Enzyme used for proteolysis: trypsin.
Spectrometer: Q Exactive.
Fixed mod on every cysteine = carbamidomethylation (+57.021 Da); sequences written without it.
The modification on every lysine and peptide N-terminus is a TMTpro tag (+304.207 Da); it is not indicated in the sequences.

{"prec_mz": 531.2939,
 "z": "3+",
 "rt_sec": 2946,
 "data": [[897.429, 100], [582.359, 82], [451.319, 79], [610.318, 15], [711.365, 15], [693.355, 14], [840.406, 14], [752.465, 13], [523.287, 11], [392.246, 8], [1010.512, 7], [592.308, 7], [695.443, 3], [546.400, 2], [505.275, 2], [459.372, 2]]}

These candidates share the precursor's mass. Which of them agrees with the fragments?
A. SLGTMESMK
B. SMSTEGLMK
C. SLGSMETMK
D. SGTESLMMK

Option B: SMSTEGLMK.

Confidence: 99%
Fragment annotation:
- 451.319: y1
- 582.359: y2
- 695.443: y3
- 752.465: y4
- 392.246: b1
- 523.287: b2
- 610.318: b3
- 711.365: b4
- 840.406: b5
- 897.429: b6
- 1010.512: b7
- 505.275: b2-H2O
- 592.308: b3-H2O
- 693.355: b4-H2O